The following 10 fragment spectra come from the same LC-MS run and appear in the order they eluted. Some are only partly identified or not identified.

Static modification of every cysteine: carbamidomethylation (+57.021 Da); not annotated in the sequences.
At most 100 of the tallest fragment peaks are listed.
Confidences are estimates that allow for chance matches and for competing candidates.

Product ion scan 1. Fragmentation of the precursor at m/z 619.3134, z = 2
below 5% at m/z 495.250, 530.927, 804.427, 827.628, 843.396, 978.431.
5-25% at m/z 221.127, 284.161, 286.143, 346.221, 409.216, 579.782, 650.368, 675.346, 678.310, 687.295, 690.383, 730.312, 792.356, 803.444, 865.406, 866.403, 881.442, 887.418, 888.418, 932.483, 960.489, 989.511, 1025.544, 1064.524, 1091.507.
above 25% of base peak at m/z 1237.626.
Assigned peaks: 675.35 is y5, 803.44 is y6 +K, 932.48 is y7 +E, 989.51 is y8 +G, 495.25 is y8++, 678.31 is b6, 792.36 is b7 +N, 978.43 is b8 +W, 1091.51 is b9 +L, 221.13 is a2, 1237.63 is precursor
Suggested sequence: TFGEKDNWLK - 0.99
Modified residues: none | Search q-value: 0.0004

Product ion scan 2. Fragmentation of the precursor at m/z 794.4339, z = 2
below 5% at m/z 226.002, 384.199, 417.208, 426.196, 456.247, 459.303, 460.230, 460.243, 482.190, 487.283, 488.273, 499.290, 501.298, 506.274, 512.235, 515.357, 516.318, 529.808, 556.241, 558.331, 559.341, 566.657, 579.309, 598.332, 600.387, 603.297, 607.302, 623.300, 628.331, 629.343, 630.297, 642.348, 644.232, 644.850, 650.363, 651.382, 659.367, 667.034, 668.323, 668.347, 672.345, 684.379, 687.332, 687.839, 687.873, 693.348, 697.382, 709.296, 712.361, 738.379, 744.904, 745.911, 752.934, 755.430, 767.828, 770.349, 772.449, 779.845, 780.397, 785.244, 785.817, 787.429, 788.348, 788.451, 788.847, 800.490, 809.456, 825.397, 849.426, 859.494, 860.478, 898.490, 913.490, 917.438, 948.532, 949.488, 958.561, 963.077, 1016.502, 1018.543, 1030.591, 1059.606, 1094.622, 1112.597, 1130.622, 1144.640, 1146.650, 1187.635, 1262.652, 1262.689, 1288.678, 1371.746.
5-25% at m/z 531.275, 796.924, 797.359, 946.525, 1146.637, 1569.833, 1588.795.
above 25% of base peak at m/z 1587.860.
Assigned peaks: 460.24 is y4, 531.28 is y5 +A, 659.37 is y6 +K, 772.45 is y7 +L, 859.49 is y8 +S, 946.53 is y9 +S, 1059.61 is y10 +L, 1146.64 is y11 +S, 687.87 is y13++ +LD, 744.90 is y14++ +N, 642.35 is b6, 755.43 is y7-NH3, 512.24 is b5-NH3, 712.36 is b7-NH3, 1587.86 is precursor
Suggested sequence: VNLDSLSSLKAPTDK - 0.90
Modified residues: none | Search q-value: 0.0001
Probably mixed in: TIVENAGLEGSVVVAK (2+), giving 515.36 is y5, 628.33 is b6, 788.45 is y8, 958.56 is y10, 1371.75 is y14

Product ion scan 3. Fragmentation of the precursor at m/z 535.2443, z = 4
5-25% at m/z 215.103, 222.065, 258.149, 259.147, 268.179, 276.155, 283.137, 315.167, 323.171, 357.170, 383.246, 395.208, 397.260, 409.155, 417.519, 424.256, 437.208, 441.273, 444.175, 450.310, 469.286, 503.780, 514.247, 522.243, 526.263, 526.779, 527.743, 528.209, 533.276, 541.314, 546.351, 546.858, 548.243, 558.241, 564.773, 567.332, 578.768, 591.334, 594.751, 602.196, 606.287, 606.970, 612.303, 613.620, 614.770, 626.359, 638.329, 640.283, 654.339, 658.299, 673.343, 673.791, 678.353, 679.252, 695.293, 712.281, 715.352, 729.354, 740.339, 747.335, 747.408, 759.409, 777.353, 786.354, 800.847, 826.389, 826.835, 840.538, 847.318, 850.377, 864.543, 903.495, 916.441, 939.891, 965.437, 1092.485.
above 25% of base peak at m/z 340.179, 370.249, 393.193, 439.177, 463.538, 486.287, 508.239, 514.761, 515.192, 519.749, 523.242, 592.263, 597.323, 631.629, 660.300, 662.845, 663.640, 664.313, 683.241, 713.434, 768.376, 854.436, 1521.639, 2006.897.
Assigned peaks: 276.16 is y2 +EK, 486.29 is y4 +PI, 916.44 is y7 +DWE, 658.30 is y10++ +FDH, 2006.90 is y16, 660.30 is b6, 826.84 is b13++, 258.15 is y2-H2O, 597.32 is y5-H2O
Suggested sequence: MDGKEVYFDHDWEPIEK - 0.90
Modified residues: none | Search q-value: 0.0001

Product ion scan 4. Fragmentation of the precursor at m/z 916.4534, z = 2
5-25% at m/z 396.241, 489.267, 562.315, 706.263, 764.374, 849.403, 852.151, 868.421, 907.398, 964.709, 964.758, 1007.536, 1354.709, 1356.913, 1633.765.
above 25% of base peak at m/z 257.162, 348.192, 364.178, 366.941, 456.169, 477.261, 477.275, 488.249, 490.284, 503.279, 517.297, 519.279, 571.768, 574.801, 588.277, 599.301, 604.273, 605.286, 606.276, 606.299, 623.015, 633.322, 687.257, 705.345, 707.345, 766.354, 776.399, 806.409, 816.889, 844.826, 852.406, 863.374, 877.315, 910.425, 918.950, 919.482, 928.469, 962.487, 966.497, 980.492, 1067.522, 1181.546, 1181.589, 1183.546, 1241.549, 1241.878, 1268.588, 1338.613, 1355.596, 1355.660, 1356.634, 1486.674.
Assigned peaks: 489.27 is y4, 705.35 is y6 +TD, 852.41 is y7 +F, 1181.59 is y10 +DTI, 1268.59 is y11 +S, 477.28 is b4, 766.35 is b7 +SSD, 980.49 is b9 +TI, 257.16 is y2-H2O, 1338.61 is y12-NH3, 633.32 is b6-H2O, 849.40 is b8-H2O, 962.49 is b9-H2O
Suggested sequence: SIYISSDTIFTDDVQK - 0.90
Modified residues: none | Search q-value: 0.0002

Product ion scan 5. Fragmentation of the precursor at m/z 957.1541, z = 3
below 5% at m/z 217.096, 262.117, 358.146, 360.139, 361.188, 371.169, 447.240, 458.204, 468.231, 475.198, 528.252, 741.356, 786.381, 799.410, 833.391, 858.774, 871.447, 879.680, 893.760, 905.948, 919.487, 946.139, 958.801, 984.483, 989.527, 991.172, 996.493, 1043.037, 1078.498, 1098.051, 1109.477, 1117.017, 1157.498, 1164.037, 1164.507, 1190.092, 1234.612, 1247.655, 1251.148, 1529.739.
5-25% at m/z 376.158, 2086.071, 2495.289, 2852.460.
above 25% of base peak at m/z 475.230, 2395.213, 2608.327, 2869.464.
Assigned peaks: 2395.21 is y22, 1247.66 is y23++ +V, 2608.33 is y24 +N, 262.12 is b2 +NF, 376.16 is b3 +N, 475.23 is b4 +V, 786.38 is b7 +PDV, 358.15 is b3-H2O, 458.20 is b4-NH3, 361.19 is internal-FNV
Suggested sequence: NFNVPDVPEYVIHNGNPISTVLDTSK - 0.60

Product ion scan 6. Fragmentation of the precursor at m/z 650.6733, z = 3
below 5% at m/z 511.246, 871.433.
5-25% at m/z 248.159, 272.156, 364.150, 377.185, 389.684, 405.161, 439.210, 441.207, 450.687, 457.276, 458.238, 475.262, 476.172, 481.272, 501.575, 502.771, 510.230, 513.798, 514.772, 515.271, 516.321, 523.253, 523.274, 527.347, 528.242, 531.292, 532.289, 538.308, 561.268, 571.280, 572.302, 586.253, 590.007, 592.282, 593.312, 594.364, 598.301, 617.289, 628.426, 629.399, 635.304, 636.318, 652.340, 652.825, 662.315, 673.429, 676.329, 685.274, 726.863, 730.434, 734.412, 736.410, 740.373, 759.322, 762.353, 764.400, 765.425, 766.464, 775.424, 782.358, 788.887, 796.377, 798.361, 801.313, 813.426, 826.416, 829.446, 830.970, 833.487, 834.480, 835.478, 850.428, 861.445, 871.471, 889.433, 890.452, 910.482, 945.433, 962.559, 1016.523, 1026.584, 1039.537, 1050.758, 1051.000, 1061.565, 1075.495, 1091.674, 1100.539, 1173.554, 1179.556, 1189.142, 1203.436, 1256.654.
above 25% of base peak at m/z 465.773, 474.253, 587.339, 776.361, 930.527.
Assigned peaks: 248.16 is y2 +TK, 474.25 is y4 +PE, 587.34 is y5 +I, 734.41 is y6 +F, 833.49 is y7 +V, 930.53 is y8 +P, 465.77 is y8++, 1061.57 is y9 +M, 531.29 is y9++, 776.36 is b7, 889.43 is b8 +I, 458.24 is b4-H2O, 759.32 is b7-NH3, 871.43 is b8-H2O, 861.45 is a8, 364.15 is internal-TFD
Suggested sequence: QVTFDQGIMPVFIPETK - 0.99
Modified residues: none | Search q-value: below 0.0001

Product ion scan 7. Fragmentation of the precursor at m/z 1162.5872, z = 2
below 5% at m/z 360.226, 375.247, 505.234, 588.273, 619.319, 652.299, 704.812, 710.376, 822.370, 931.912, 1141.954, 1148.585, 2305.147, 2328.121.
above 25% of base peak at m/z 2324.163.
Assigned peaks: 619.32 is y5, 822.37 is b7, 1148.59 is b11, 2324.16 is precursor
Suggested sequence: DNNDILHGGVLLPEFAQSWAK - 0.60

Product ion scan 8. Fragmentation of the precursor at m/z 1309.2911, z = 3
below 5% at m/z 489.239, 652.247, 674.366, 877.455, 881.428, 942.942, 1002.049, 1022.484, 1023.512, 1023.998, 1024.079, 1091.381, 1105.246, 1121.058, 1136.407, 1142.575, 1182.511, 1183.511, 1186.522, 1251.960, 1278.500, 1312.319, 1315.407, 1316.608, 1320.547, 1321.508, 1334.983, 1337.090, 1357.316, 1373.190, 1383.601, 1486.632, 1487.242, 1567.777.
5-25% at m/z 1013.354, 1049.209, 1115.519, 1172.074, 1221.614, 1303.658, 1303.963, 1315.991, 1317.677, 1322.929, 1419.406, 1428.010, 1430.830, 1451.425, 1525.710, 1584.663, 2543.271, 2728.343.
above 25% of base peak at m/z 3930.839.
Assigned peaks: 489.24 is y5, 1182.51 is y11, 1383.60 is y13 +SN, 1525.71 is y29++, 1115.52 is b21++, 1172.07 is b22++ +L, 1221.61 is b23++ +V, 2543.27 is b24 +T, 1316.61 is y24-NH3++, 1183.51 is y11 M+1
Suggested sequence: ADLFSDKVTAAASYYDINVANLVTSNPMYSSQGGEAR - 0.60

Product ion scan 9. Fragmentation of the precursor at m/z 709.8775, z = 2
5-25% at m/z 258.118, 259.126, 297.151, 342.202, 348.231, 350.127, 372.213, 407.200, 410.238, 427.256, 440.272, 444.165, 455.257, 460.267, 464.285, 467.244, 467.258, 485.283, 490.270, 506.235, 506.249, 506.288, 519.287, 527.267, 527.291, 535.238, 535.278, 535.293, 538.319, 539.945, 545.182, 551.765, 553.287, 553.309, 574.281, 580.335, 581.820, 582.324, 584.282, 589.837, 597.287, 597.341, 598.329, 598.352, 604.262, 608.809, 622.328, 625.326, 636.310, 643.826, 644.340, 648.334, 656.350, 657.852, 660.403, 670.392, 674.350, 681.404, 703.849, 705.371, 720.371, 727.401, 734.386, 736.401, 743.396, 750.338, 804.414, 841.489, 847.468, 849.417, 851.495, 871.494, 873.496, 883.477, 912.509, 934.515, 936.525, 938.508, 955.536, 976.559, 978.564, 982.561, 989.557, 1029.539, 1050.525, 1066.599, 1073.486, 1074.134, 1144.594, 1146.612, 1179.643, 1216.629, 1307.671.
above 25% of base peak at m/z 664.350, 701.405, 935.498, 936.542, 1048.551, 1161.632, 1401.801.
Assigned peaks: 535.29 is y5, 734.39 is y7 +AQ, 847.47 is y8 +L, 934.52 is y9 +S, 1048.55 is y10 +N, 1161.63 is y11 +L, 674.35 is y12++ +W, 1144.59 is y11-NH3, 467.24 is b4-H2O
Suggested sequence: AWLNSLAQSLMGK - 0.90
Modified residues: none | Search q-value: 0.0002

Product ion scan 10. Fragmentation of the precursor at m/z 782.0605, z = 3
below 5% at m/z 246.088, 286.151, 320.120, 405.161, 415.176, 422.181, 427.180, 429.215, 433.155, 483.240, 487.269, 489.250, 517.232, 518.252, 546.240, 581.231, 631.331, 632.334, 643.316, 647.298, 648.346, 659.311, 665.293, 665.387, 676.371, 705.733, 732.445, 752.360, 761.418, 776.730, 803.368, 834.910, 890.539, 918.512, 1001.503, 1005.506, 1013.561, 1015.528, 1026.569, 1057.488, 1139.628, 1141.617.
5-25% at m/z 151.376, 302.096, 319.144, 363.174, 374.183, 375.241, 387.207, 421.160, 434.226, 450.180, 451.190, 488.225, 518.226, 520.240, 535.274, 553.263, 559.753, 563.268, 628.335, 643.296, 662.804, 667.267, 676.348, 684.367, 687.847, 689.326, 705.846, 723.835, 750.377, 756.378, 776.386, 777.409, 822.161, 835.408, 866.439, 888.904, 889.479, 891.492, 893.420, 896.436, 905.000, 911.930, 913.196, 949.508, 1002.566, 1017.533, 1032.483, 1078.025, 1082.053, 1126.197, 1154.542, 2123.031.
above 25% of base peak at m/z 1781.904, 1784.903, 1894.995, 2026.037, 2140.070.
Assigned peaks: 889.48 is y8, 1002.57 is y9 +L, 1139.63 is y10 +H, 684.37 is y12++ +LD, 777.41 is y14++ +GE, 834.91 is y15++ +D, 1781.90 is y16 +I, 1895.00 is y17 +I, 2026.04 is y18 +M, 2140.07 is y19 +N, 319.14 is b3 +GFN, 450.18 is b4 +M, 563.27 is b5 +I, 676.35 is b6 +I, 2123.03 is y19-NH3, 433.16 is b4-NH3, 546.24 is b5-NH3, 659.31 is b6-NH3, 662.80 is b12-H2O++, 535.27 is a5, 776.39 is precursor-NH3+++, 302.10 is internal-DGE
Suggested sequence: GFNMIIDGELDHLPEAAFNLK - 0.99
Modified residues: none | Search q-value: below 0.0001

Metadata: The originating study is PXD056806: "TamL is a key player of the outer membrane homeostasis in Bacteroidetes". Species: Flavobacterium johnsoniae. Experimental condition: medium: CYE medium. Peptides were generated by digestion with trypsin. Note that the instrument was timsTOF Pro.